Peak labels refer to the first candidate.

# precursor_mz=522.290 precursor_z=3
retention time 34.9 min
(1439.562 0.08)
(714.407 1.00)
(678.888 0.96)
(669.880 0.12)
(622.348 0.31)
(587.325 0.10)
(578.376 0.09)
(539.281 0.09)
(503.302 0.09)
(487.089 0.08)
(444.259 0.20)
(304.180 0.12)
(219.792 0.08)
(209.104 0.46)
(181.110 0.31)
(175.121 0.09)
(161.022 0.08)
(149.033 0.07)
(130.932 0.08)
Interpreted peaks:
175.121 y1 +R
503.302 y5
444.259 y8 2+ +REV
622.348 y12 2+
678.888 y13 2+ +L
714.407 y14 2+ +A
209.104 b2 +HA
669.880 y13-H2O 2+
304.180 b3-H2O
181.110 a2
Peptide matches:
- HALAGLDREVSLGAR - fairly confident, 90%
Share of listed intensity explained: 83%; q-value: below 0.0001; Source protein: Cullin-2 (LOC113502276, A0A7E5WGP3); Residues the ladder does not order: A4-D7, R8-V10, S11-A14

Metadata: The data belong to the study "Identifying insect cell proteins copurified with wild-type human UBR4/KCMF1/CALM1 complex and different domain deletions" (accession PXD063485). organism=Trichoplusia ni. The sample: strain: High Five cells; material: purified recombinant human UBR4/KCMF1/CALM1 complex with copurified insect proteins; extract: HisTrap affinity and size-exclusion purification. Enzyme: trypsin. Instrument: Orbitrap Exploris 480, HCD.